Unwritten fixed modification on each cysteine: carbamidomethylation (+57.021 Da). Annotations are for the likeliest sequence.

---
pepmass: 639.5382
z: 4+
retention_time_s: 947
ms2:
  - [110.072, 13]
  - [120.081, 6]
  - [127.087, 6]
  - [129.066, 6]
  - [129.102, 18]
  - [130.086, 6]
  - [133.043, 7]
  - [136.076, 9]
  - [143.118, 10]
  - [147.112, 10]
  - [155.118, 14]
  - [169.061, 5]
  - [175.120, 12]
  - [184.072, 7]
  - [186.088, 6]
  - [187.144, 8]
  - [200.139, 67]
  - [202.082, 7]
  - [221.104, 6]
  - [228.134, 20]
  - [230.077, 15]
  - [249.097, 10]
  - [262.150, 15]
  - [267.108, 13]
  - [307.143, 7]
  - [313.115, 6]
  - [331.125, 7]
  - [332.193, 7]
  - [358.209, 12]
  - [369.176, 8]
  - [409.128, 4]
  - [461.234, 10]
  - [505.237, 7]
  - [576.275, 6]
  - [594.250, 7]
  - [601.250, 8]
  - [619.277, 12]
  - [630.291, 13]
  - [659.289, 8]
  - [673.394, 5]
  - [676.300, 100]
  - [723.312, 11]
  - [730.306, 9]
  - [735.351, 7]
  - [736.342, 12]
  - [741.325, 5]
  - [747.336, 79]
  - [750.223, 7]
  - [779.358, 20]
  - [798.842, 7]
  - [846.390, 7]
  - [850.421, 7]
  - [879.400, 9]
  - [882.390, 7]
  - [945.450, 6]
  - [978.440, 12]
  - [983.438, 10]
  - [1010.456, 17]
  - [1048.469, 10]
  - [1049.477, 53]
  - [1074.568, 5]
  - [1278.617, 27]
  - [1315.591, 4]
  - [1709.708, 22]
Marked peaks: 110.072 imm(H) | 175.120 y1 | 202.082 a2 | 228.134 internal VAG | 230.077 b2 | 262.150 y2 | 313.115 b3-H2O | 331.125 b3 | 505.237 y4 | 619.277 y5 | 676.300 y6 | 730.306 y7-NH3 | 747.336 y7 | 1709.708 b17
Plausible peptides:
* NDTTTTMAHVHGTGNGNVAGNNESR	strong, 90%
PTMs: none; Chemical formula: C99H159N37O41S; Theoretical neutral mass: 2554.1215 Da; Error: +0.9 ppm; Intensity explained: 37%; Neutral mass: 2554.124 Da; Order not shown by the fragments: N1-D2, T4-N17, N22-E23

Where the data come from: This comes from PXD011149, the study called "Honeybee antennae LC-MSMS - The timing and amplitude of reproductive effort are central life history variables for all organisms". The material is from Apis mellifera. The enzyme used for digestion was trypsin. Acquired on Q Exactive.